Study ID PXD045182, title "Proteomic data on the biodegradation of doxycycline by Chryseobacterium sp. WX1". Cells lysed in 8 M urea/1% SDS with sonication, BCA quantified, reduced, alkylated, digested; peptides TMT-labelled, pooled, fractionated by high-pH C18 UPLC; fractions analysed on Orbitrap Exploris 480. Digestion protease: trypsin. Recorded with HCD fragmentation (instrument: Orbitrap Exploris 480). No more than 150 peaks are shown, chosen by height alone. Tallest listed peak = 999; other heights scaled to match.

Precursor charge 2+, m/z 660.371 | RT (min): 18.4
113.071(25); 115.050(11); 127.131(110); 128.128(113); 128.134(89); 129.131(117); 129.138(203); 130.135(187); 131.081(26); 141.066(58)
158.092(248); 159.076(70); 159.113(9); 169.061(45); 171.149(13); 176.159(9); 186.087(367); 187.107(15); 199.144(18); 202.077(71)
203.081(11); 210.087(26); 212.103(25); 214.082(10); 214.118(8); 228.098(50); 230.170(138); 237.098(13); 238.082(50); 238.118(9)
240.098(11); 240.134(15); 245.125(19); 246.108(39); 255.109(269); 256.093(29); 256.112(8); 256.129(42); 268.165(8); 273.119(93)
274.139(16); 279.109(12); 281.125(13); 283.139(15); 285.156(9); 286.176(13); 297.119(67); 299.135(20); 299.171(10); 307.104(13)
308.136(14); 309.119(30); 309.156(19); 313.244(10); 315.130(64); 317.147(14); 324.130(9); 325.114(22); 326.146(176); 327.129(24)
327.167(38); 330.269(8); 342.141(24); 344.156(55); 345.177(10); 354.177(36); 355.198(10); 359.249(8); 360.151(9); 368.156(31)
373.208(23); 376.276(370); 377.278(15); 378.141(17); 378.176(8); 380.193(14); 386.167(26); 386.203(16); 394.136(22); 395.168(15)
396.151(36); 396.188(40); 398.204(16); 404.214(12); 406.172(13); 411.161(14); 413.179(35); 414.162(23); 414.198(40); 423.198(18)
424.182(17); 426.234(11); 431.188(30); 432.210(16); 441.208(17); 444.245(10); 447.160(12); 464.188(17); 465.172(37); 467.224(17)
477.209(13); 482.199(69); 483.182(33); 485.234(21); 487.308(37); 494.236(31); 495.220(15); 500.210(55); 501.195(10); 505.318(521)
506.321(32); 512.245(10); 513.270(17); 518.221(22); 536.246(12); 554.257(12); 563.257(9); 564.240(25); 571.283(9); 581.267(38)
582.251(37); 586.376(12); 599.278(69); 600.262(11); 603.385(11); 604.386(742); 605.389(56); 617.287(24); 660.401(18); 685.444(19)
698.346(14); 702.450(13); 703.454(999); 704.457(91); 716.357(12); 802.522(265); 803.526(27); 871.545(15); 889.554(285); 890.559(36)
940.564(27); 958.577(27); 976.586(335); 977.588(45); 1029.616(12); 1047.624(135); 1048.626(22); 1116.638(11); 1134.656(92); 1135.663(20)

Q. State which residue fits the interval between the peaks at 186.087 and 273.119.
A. Spacing 87.032 -> serine (S), residue mass 87.032.

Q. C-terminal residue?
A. Lysine [K].

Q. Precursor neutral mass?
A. First m/z − 1.00728, then × 2: 1318.727 Da.

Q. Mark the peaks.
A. 376.276 -> y1, 505.318 -> y2, 604.386 -> y3, 703.454 -> y4, 802.522 -> y5, 889.554 -> y6, 976.586 -> y7, 1047.624 -> y8, 1134.656 -> y9, 186.087 -> b2, 273.119 -> b3, 344.156 -> b4, 431.188 -> b5, 518.221 -> b6, 617.287 -> b7, 716.357 -> b8, 359.249 -> y1-NH3, 487.308 -> y2-H2O, 586.376 -> y3-H2O, 685.444 -> y4-H2O, 871.545 -> y6-H2O, 958.577 -> y7-H2O, 1029.616 -> y8-H2O, 1116.638 -> y9-H2O, 169.061 -> b2-NH3, 255.109 -> b3-H2O, 256.093 -> b3-NH3, 326.146 -> b4-H2O, 327.129 -> b4-NH3, 413.179 -> b5-H2O, 414.162 -> b5-NH3, 500.210 -> b6-H2O, 501.195 -> b6-NH3, 599.278 -> b7-H2O, 600.262 -> b7-NH3, 698.346 -> b8-H2O, 158.092 -> a2, 245.125 -> a3, 131.081 -> internal AS-CO, 141.066 -> internal AS-H2O, 159.076 -> internal AS, 159.113 -> internal SV-CO, 171.149 -> internal VV-CO, 187.107 -> internal SV, 199.144 -> internal VV, 228.098 -> internal SAS-H2O, 246.108 -> internal SAS, 256.129 -> internal SSV-H2O, 268.165 -> internal SVV-H2O, 274.139 -> internal SSV, 286.176 -> internal SVV, 317.147 -> internal ASAS, 345.177 -> internal ASSV, 373.208 -> internal SSVV, 230.170 -> whole tag, 127.131 -> reporter ion, 128.128 -> reporter ion, 128.134 -> reporter ion, 129.131 -> reporter ion, 129.138 -> reporter ion, 130.135 -> reporter ion, 256.112 -> b3-H2O iso1, 377.278 -> y1 iso1, 506.321 -> y2 iso1, 605.389 -> y3 iso1, 704.457 -> y4 iso1, 803.526 -> y5 iso1, 890.559 -> y6 iso1, 977.588 -> y7 iso1, 1048.626 -> y8 iso1, 1135.663 -> y9 iso1

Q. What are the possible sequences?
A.
1) NASASSVVVEK(tmt) 99%

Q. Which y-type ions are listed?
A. y1, y2, y3, y4, y5, y6, y7, y8 and y9.